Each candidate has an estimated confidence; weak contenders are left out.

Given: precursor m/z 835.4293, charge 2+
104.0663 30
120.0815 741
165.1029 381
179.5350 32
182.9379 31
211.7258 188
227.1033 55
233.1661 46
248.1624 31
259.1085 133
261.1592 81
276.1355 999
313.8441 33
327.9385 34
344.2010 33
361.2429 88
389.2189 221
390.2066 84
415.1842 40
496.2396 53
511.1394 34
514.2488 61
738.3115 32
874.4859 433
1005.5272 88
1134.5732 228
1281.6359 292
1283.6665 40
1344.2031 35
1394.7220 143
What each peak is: 248.1624: y2+ +TK; 361.2429: y3+ +L; 874.4859: y8+; 1005.5272: y9+ +M; 1134.5732: y10+ +E; 1281.6359: y11+ +F; 1394.7220: y12+ +L; 276.1355: b2+ +FQ; 389.2189: b3+ +L; 259.1085: b2-NH3+; 233.1661: int(LF-CO); 261.1592: int(LF); 415.1842: int(PSET); 514.2488: int(PSETV); 120.0815: imm. F
Call: FQLFEMPSETVLTK - secure, 99%
Calculated monoisotopic mass: 1668.8433 Da
Mass error: +0.5 ppm
Share of listed intensity explained: 77%
Bonds covered: 7 of 13
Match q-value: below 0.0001
Source protein: Acetate kinase (ackA, P37877)
Location: 16-29
Residues whose order the peaks leave open: F1-Q2, P7-V11, T13-K14

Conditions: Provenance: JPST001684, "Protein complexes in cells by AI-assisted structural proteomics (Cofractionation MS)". Biological source: Bacillus subtilis subsp. subtilis str. 168. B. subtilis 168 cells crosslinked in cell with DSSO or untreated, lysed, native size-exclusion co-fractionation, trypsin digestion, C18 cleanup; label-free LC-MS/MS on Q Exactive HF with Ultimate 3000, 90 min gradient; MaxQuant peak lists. Recorded for this sample: strain: 168. Proteins were subjected to digestion with trypsin.